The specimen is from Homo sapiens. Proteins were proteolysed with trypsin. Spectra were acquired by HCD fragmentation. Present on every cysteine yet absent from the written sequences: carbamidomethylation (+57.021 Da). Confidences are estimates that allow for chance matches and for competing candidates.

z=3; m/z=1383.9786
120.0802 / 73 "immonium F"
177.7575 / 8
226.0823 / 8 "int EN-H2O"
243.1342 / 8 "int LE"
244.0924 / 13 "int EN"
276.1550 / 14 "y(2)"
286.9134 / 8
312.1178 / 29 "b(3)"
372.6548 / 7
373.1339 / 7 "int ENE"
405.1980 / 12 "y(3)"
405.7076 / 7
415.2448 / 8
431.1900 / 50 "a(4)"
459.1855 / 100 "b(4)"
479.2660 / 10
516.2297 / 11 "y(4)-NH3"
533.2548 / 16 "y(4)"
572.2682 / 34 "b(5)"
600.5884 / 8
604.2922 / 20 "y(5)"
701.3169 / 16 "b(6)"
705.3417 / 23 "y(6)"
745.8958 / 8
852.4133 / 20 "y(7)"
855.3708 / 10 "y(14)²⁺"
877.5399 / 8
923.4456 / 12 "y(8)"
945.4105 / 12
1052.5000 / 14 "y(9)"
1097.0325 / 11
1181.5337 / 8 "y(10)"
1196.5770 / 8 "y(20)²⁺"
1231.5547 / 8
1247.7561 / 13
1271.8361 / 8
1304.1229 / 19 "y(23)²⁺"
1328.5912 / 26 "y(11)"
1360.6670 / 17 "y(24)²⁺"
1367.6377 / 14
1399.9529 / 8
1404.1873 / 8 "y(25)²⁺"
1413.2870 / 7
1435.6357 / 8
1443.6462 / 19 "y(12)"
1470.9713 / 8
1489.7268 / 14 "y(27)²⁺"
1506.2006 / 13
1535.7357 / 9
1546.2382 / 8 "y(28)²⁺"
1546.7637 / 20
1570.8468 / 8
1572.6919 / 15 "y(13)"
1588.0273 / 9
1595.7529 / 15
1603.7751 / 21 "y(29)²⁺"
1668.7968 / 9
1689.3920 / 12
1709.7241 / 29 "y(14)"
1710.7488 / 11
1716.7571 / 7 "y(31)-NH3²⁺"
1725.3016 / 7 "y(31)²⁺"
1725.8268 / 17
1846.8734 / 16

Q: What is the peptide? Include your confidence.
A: (-17.03)-QEAFLENEDLGNSLGSAEALLQKHEDFEEAFTAQEEK (prob. 99%)

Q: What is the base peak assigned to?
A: It is b(4) at m/z 459.1855: the first 4 residues (QEAF), charge 1+.

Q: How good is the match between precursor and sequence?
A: The calculated m/z is 1383.9731, so the error is +4.0 ppm.

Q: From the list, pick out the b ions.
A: b3, b4, b5 and b6.

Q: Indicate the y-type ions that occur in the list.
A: y2, y3, y4, y5, y6, y7, y8, y9, y10, y11, y12, y13, y14, y20, y23, y24, y25, y27, y28, y29 and y31.